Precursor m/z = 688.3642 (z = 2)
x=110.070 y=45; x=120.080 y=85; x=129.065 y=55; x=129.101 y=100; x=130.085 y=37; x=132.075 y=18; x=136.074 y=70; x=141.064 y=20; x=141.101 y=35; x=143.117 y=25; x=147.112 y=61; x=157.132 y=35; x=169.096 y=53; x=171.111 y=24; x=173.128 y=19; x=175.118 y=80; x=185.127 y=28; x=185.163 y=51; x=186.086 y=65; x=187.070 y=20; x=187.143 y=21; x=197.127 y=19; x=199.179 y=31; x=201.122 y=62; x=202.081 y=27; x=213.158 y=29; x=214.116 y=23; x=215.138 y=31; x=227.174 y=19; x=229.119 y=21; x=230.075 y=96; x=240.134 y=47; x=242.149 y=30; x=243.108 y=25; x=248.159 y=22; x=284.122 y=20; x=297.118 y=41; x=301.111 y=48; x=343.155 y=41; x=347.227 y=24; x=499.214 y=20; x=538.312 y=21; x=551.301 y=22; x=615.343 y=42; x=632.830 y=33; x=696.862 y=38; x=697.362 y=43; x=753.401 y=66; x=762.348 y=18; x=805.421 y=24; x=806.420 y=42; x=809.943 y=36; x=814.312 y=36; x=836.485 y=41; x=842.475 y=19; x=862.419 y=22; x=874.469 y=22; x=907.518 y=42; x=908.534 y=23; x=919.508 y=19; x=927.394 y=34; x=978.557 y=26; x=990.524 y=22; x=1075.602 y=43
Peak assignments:
120.080 → F immonium
129.065 → b2
129.101 → y1-H2O
130.085 → y1-NH3
147.112 → y1
186.086 → b3
230.075 → internal GGD
240.134 → internal PAA
248.159 → y2
284.122 → internal DPA
301.111 → b4
347.227 → y3
538.312 → y11++
836.485 → y8
907.518 → y9
978.557 → y10
1075.602 → y11
Match: AGGDPAAFATAVVTK
Match probability: 99%
PTMs: none
Molecular formula: C61H98N16O20
Monoisotopic mass: 1374.7143 Da
Mass error: -0.4 ppm
Explained intensity: 35%
Bond coverage: 9 of 14
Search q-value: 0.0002
Neutral mass: 1374.714 Da

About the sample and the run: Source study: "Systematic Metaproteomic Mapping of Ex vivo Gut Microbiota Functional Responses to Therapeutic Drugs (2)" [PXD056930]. Experimental condition: organism: human gut metagenome; material: feces (ex vivo cultured gut microbiota). The enzyme used for digestion was trypsin. The peptide ions were fragmented by HCD; the mass spectrometer was Orbitrap Exploris 480.